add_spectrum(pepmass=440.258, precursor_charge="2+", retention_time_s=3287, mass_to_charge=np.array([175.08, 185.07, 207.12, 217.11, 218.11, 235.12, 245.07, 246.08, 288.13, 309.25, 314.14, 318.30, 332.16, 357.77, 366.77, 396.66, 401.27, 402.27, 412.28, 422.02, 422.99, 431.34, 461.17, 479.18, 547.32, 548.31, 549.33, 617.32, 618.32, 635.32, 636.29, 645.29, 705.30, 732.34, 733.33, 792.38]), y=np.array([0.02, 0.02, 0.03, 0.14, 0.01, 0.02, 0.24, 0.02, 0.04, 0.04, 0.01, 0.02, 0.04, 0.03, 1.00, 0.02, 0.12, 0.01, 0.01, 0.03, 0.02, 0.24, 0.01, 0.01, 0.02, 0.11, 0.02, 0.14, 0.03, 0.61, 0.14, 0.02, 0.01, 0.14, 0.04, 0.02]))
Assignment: FSPFLLR [0.65]; alternatively FPSFLLR [0.30]
The order of two neighbouring residues is in doubt.
Neutral mass: 878.501 Da
Ions assigned for the leading candidate:
ion	m/z
y1+ +R	175.08
y2+ +L	288.13
y3+ +L	401.27
y4+ +F	548.31
y5+ +P	645.29
y6+ +S	732.34
y6++	366.77
b2+ +FS	235.12
b3+ +P	332.16
b4+ +F	479.18
y6-H2O++	357.77
b2-H2O+	217.11
b3-H2O+	314.14
b4-H2O+	461.17
a2+	207.12
p-H2O++	431.34
y3+ 13C	402.27
y4+ 13C	549.33
y6+ 13C	733.33

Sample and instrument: Sample details: run type: standard; material: synthetic tryptic peptide pool. Run on Orbitrap Fusion ETD, fragmented with CID. Expect fragment mass errors of up to 0.5 m/z. The sample consists of synthetic peptides.